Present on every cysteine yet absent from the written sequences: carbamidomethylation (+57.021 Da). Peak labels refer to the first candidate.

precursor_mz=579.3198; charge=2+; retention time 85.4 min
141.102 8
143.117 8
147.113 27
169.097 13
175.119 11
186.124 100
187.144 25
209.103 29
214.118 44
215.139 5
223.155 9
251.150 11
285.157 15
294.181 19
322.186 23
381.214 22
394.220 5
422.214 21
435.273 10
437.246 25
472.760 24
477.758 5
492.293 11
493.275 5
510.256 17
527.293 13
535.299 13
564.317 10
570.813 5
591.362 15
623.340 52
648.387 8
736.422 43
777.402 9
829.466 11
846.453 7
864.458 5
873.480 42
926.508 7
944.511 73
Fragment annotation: 147.113 y1, 186.124 a2, 209.103 internal-AH, 214.118 b2, 223.155 internal-HI-CO, 251.150 internal-HI, 285.157 b3, 294.181 y2, 322.186 internal-AHI, 381.214 y3, 394.220 a4, 422.214 b4, 435.273 internal-AHIL, 437.246 y7++, 472.760 y8++, 493.275 internal-HILE, 510.256 y4, 535.299 b5, 623.340 y5, 648.387 b6, 736.422 y6, 846.453 b8-H2O, 864.458 b8, 873.480 y7, 926.508 y8-H2O, 944.511 y8
Candidates, best first:
* NVAHILESFK	very high, 99%
Precursor mass error: +0.9 ppm
Share of listed intensity explained: 81%
Observed mass: 1156.625 Da

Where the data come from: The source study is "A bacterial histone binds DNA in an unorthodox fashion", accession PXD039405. Sample conditions: organism: Bdellovibrio bacteriovorus; material: cells; extract: whole cell extract; method: Q Exactive, HCD, 120 min gradient. Cleaved with trypsin. The method of fragmentation was HCD.